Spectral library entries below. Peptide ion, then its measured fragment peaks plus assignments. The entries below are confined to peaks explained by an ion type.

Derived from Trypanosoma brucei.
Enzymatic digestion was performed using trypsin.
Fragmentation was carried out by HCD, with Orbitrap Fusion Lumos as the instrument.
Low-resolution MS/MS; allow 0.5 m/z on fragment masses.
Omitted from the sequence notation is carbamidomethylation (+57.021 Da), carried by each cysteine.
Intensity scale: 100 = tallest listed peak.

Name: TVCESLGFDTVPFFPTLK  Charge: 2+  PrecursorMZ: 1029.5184
173.12	20	a2
201.11	11	b2
260.17	12	y2
343.15	8	b3-18
361.11	14	b3
440.35	14	y4-18
458.34	85	y4
459.29	20	y4 13C
472.30	9	b4-18
490.27	9	b4
559.32	9	b5-18
587.50	8	y5-18
605.37	22	y5
606.33	8	y5 13C
831.54	7	y7-18
849.52	100	y7
850.54	49	y7 13C
876.28	8	b8-18
948.69	9	y8
949.54	7	y8 13C
1049.64	10	y9
1164.73	16	y10
1165.73	12	y10 13C
1311.76	12	y11
1312.77	7	y11 13C
1368.83	28	y12
1369.84	27	y12 13C
1481.95	11	y13
1482.99	8	y13 13C
1568.89	11	y14
1569.92	9	y14 13C
Est. probability: 0.99

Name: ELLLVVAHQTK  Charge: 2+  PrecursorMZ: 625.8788
129.17	24	y1-18
147.21	17	y1
215.23	86	a2
225.19	23	b2-18
243.20	100	b2
338.27	29	b3-18
342.30	12	y6^2+
356.24	49	b3
357.24	12	b3 13C
358.26	13	y3-18
359.27	16	y3-17
376.24	19	y3
392.04	10	y7^2+
441.28	11	a4
448.35	11	y8^2+
451.38	12	b4-18
469.35	15	b4
513.33	36	y4
514.35	11	y4 13C
584.40	42	y5
585.30	13	y5 13C
683.50	61	y6
684.47	20	y6 13C
782.50	67	y7
783.53	30	y7 13C
895.63	45	y8
896.66	23	y8 13C
1008.69	21	y9
1009.70	13	y9 13C
Est. probability: 0.99